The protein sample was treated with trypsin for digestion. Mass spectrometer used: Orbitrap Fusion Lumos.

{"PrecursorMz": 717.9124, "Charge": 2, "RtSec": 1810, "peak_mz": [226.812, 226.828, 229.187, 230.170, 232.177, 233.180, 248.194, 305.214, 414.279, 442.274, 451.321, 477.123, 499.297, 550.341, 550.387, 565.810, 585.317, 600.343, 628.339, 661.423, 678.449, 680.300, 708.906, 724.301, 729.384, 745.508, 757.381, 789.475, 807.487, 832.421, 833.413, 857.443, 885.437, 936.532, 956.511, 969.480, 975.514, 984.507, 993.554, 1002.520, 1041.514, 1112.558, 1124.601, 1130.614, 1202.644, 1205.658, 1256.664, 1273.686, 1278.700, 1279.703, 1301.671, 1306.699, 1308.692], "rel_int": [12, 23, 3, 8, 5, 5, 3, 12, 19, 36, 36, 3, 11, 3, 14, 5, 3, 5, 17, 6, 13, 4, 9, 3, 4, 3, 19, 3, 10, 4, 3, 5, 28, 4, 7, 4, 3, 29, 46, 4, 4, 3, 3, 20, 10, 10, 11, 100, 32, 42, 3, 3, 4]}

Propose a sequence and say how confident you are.
- [TMTpro]-HGEEQVK[TMTpro] (almost certain)

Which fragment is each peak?
ion	m/z
y1	451.321
y2	550.387
y3	678.449
y4	807.487
y5	936.532
y6	993.554
b1	442.274
b2	499.297
b3	628.339
b4	757.381
b5	885.437
b6	984.507
y3-NH3	661.423
y4-H2O	789.475
a1	414.279
a3	600.343
a4	729.384
a5	857.443
a6	956.511
precursor-H2O++	708.906
tag ion	305.214

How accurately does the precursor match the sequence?
m/z calculated: 717.9135. Resulting error: -1.5 ppm.